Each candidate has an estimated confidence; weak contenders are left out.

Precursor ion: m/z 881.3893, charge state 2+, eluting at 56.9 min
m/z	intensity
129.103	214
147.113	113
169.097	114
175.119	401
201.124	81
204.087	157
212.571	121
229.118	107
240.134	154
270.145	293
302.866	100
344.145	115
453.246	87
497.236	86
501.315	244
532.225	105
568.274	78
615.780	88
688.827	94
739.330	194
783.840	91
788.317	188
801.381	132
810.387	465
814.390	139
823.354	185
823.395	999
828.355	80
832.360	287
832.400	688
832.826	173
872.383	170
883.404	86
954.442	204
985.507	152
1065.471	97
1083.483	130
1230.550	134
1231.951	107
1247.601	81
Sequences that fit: {"STVEDFEANTS(ph)PTKR": 0.90, "STVEDFEANT(ph)SPTKR": 0.05}
The peaks do not settle the modification site.
Calculated mass: 1760.7618 Da
Bonds covered: 6 of 14
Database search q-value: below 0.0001
Protein match: Protein FAM171B (FAM171B, Q6P995)
Organism: Homo sapiens
Measured neutral mass: 1760.764 Da
Fragment assignments (top candidate): {"175.12": "y1+", "270.15": "b3-H2O+", "344.15": "internal VED", "501.32": "y4+", "532.23": "b5+", "615.78": "y10++", "688.83": "y12-H3PO4++", "832.40": "precursor-H3PO4++", "872.38": "precursor-H2O++", "883.40": "y7+", "954.44": "y8+", "985.51": "y9-H3PO4+", "1065.47": "y9-H2O+", "1083.48": "y9+", "1230.55": "y10+", "1247.60": "y11-H3PO4+"}

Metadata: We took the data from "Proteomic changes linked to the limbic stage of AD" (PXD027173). The sample comes from Homo sapiens. Conditions of this sample: material: brain tissue, entorhinal cortex; clinical group: Alzheimer's disease (Braak stage III-IV); extract: Fe(III)-IMAC phosphopeptide enrichment. Proteins were subjected to digestion with trypsin. Mass spectrometer: Q Exactive HF. Fragmentation method: HCD.